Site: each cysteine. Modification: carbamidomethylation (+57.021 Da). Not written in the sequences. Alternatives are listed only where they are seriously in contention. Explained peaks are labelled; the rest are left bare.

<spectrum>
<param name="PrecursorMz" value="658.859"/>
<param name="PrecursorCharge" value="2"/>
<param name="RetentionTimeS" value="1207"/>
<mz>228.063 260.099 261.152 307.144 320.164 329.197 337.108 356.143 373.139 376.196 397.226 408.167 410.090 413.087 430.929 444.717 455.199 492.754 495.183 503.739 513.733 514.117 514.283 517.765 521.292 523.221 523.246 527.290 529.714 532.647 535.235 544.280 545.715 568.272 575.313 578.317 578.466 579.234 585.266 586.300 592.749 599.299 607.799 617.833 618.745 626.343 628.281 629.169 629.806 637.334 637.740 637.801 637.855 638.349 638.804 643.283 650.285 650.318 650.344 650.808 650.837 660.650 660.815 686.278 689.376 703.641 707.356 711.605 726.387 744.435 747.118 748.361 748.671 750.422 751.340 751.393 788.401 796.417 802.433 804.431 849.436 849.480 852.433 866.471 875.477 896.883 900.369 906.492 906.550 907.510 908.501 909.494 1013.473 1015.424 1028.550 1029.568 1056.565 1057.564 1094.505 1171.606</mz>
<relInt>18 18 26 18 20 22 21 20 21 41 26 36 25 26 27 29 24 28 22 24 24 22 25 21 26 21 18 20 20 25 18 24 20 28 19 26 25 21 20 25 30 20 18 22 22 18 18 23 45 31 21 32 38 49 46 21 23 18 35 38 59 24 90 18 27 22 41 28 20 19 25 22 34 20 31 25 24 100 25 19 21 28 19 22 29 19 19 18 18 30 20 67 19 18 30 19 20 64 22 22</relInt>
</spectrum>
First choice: unknown
Observed mass: 1315.703 Da

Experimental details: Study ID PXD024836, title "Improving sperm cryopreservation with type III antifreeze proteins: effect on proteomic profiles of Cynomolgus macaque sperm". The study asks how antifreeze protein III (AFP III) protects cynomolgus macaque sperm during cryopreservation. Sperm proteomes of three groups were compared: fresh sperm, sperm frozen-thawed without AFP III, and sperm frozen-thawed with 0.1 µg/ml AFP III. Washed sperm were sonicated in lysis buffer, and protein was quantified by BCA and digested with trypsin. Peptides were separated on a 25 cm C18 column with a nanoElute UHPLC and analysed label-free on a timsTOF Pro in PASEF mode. Digestion of the proteins employed trypsin. Spectrometer: timsTOF Pro.